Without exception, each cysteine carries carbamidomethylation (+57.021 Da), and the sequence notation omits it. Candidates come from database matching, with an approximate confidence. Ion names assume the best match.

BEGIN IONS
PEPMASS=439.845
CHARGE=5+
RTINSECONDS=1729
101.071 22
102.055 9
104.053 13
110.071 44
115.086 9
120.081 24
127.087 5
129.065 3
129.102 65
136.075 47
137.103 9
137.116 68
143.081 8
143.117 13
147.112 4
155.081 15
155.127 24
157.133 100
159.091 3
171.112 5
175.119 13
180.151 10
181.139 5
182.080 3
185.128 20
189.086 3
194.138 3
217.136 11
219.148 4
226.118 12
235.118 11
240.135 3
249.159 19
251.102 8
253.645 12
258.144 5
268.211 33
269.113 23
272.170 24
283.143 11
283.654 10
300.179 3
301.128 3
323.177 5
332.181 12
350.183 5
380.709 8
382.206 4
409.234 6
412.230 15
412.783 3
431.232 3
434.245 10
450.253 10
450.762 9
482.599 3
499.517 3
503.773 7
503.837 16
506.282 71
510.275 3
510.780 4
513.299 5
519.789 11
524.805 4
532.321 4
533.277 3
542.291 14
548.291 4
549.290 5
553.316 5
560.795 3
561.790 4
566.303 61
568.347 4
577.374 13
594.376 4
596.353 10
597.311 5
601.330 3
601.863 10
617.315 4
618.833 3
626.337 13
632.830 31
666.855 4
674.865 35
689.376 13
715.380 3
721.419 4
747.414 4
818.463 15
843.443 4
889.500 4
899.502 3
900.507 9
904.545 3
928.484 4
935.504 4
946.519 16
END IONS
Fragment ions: [(175.119, "y1"), (272.170, "y2"), (409.234, "y3"), (506.282, "y4"), (253.645, "y4++"), (747.414, "y6"), (818.463, "y7"), (889.500, "y8"), (946.519, "y9"), (542.291, "y10++"), (626.337, "y12++"), (674.865, "y13++"), (450.253, "y13+++"), (482.599, "y14+++"), (185.128, "b2"), (596.353, "b6"), (689.376, "b15++"), (617.315, "y5-NH3"), (548.291, "b12-NH3++"), (157.133, "a2"), (412.230, "int(PRGT)"), (566.303, "int(PRGTPG)"), (101.071, "imm Q"), (110.071, "imm H")]
Rank 1: AIPRGTPGPPPAHGAALQPHPR
Reliability: almost certain, 99%
Runners-up: nothing close
Theoretical neutral mass: 2194.1872 Da
Matched intensity: 41%
Protein: Thyroid receptor-interacting protein 6 (TRIP6, Q15654)
Location: 22-43
Protein's organism: Homo sapiens
Residues whose order the peaks leave open: A1-I2, P3-T6, P7-G8, P11-A12, L17-Q18

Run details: The sample was taken from Homo sapiens. The sample: material: cell lysate; method: SILAC, Q Exactive; silac pair: MCF-10A vs MCF-7. Digestion was done with trypsin. Tandem mass spectra were obtained by HCD.